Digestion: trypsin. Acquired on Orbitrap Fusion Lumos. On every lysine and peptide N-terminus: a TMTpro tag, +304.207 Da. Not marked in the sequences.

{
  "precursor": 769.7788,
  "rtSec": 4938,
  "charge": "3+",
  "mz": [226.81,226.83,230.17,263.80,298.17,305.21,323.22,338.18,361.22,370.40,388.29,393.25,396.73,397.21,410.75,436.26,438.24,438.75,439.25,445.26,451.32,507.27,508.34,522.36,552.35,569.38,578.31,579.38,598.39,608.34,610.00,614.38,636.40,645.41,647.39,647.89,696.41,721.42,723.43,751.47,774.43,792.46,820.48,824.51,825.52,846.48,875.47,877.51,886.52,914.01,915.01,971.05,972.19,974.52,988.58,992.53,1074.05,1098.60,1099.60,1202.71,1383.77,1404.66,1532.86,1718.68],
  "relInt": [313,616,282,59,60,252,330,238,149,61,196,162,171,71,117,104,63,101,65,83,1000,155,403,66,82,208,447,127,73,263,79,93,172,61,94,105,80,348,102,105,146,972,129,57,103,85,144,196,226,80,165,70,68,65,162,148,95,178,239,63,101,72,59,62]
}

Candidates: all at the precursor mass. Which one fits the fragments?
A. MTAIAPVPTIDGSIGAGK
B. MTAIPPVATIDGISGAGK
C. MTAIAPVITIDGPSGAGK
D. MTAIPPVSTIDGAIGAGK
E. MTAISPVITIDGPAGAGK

Option C.

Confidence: 0.99
Peak identities: tag ion = 305.21 | y6^2 = 410.75 | b1 = 436.26 | y7^2 = 439.25 | y1 = 451.32 | y2 = 508.34 | y3 = 579.38 | b3 = 608.34 | y4 = 636.40 | b4 = 721.42 | y5 = 723.43 | b5 = 792.46 | y6 = 820.48 | y7 = 877.51 | y8-H2O = 974.52 | b7 = 988.58 | y8 = 992.53 | b9 = 1202.71